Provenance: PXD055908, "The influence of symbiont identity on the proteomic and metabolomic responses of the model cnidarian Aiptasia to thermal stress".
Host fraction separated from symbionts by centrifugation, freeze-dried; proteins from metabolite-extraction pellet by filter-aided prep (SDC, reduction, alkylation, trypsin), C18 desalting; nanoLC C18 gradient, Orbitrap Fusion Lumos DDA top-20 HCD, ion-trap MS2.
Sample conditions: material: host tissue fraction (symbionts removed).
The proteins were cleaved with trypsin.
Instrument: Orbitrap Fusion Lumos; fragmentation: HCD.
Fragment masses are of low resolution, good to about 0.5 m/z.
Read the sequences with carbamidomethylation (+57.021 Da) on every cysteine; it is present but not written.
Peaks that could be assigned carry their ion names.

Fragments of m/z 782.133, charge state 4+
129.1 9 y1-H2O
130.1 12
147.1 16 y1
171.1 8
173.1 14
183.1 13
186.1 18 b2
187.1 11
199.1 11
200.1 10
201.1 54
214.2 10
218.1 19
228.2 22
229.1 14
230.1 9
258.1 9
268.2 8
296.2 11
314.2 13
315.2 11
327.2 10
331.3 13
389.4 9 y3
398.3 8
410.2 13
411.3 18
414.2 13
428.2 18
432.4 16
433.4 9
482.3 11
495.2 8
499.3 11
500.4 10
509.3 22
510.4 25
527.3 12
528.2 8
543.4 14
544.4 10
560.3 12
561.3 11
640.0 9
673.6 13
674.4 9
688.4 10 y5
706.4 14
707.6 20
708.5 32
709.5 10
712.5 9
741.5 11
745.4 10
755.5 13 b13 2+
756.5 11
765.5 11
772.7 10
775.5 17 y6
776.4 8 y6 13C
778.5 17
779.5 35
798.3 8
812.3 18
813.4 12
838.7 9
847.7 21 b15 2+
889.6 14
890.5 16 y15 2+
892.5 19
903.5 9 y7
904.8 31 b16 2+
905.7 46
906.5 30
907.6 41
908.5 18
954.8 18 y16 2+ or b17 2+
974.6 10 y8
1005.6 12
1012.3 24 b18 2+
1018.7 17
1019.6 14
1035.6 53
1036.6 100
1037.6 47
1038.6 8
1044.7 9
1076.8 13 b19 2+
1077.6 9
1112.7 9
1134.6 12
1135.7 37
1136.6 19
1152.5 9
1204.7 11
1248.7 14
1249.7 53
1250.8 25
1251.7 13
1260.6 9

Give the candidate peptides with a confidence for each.
KGHLDDSLQSHQYLADVDEAQSWLLEK [firm]

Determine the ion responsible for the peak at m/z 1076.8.
m/z 1076.8, ion b19 2+, the first 19 residues (KGHLDDSLQSHQYLADVDE), charge 2+.

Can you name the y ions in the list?
y1, y3, y5, y6, y7, y8 and y15.

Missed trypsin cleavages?
1 skipped, after K1.

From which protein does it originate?
Spectrin alpha chain (A0A913XIN2), residues 886 to 912.